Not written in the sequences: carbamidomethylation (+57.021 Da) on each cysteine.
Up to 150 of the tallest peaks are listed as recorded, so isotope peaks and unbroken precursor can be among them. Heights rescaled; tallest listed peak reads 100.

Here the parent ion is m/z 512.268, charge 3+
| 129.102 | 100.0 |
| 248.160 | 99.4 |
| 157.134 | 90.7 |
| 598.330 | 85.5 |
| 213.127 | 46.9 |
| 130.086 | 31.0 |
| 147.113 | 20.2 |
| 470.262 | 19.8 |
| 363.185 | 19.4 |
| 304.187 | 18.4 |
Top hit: ALREQLGTGM[+15.9949]VDTK
Match confidence: 0.90
Mods: oxidation on M10 | Calculated mass: 1533.7821 Da | Order not fixed by the main ion series: A1-Q5, L6-V11
Identified fragments: 129.102 -> y1-H2O; 130.086 -> y1-NH3; 147.113 -> y1; 157.134 -> a2; 248.160 -> y2; 363.185 -> y3; 598.330 -> b5

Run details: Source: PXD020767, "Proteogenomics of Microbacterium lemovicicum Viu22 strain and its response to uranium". The sample derives from Microbacterium sp. LEw-1055. Conditions of this sample: strain: Viu22. Digestion: trypsin. Measurements were performed with Q Exactive HF as the instrument.